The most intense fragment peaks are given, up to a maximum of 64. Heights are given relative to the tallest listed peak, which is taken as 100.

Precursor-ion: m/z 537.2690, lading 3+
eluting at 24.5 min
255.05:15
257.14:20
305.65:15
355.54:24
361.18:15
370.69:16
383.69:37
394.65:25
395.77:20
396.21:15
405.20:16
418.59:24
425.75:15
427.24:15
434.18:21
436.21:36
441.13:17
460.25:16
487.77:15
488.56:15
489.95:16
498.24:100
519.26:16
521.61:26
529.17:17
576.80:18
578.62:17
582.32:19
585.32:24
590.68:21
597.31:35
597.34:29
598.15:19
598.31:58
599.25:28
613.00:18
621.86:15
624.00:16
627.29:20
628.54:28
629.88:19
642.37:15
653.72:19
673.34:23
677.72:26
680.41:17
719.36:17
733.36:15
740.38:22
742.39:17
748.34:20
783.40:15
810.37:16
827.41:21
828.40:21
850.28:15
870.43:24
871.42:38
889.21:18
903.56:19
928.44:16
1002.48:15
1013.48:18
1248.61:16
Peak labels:
370.69	b6++
383.69	y6-NH3++
405.20	b7-H2O++
498.24	y4
597.31	y5
627.29	b5
719.36	b12-NH3++
740.38	b6
783.40	y6
810.37	b7-NH3
827.41	b7
870.43	y7
1013.48	b8
Top candidate: HQPTYLSWVEGRH (probable)
Mods: none
Formula: C73H104N22O20
Theoretical neutral mass: 1608.7797 Da
Matched intensity: 26%
Backbone bonds with an ion: 5 of 12
Source protein: Peroxisomal ATPase PEX1 (Pex1, Q5BL07)
Residues: 53-65
Precursor neutral mass: 1608.785 Da

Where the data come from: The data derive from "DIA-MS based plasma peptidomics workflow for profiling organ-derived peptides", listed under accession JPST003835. The sample comes from Mus musculus. The sample: material: liver; extract: endogenous peptide extract. These are peptides measured without any protease digest. Instrument for these spectra: timsTOF HT.